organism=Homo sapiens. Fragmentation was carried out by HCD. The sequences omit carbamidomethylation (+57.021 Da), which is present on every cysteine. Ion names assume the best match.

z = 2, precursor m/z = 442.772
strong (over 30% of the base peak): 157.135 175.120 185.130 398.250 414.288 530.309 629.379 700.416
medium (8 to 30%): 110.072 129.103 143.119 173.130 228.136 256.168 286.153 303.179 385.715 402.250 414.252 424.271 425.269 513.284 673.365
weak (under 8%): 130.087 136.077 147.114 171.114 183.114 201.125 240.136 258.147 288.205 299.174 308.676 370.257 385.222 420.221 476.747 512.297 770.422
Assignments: [(175.12, "y1"), (303.18, "y2"), (402.25, "y3"), (530.31, "y4"), (629.38, "y5"), (700.42, "y6"), (185.13, "b2"), (256.17, "b3"), (286.15, "y2-NH3"), (385.22, "y3-NH3"), (512.30, "y4-H2O"), (513.28, "y4-NH3"), (157.14, "a2"), (143.12, "internal AV-CO"), (171.11, "internal AV"), (228.14, "internal VQ"), (299.17, "internal AVQ")]
Candidate peptides:
* ALAVQVQR (99%)
Monoisotopic mass: 883.5240 Da | Protein: Cilia- and flagella-associated protein 45 (CFAP45, Q9UL16) | Position in protein: 434-441